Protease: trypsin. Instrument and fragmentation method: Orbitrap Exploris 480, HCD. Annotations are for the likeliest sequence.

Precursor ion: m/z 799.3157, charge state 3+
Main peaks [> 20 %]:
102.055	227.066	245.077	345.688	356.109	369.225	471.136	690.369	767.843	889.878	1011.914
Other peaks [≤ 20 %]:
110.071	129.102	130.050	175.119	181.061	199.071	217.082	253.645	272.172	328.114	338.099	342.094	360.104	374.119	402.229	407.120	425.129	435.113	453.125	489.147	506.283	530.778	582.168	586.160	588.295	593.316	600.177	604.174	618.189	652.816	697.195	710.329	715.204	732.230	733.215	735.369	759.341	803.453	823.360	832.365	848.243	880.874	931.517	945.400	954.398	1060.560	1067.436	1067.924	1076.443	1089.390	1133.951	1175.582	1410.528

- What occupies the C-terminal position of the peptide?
  Arginine, written R.

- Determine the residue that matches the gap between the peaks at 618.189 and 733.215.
  The difference is 115.026, which corresponds to aspartate (D), residue mass 115.027.

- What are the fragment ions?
  y1 +R	175.119
y2 +P	272.172
y3 +P	369.225
y4 +H	506.283
y4 2+	253.645
y5 +S	593.316
y6 +P	690.369
y6 2+	345.688
y7 +I	803.453
y7 2+	402.229
y8 +Q	931.517
y9 +E	1060.560
y9 2+	530.778
y10 +D	1175.582
y10 2+	588.295
y11 2+ +E	652.816
y12 2+ +D	710.329
y13 2+ +D	767.843
y14 2+ +E	832.365
y15 2+ +D	889.878
y16 2+ +E	954.398
y17 2+ +D	1011.914
y18 2+ +E	1076.443
y19 2+ +D	1133.951
b2 +ED	245.077
b3 +E	374.119
b4 +D	489.147
b5 +E	618.189
b6 +D	733.215
y14-H2O 2+	823.360
y15-H2O 2+	880.874
y16-H2O 2+	945.400
y18-H2O 2+	1067.436
y18-NH3 2+	1067.924
b2-H2O	227.066
b3-H2O	356.109
b4-H2O	471.136
b5-H2O	600.177
b6-H2O	715.204
a1	102.055
a2	217.082
int DED-H2O	342.094
int DED	360.104
immonium H	110.071

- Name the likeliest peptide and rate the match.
  EDEDEDEDDEDEQIPSHPPR (secure)

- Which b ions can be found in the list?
  b2, b3, b4, b5 and b6.

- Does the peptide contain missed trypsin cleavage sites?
  It has none.

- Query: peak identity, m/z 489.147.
  The peak at m/z 489.147 is the ion b4, which here means the first 4 residues (EDED), charge 1+.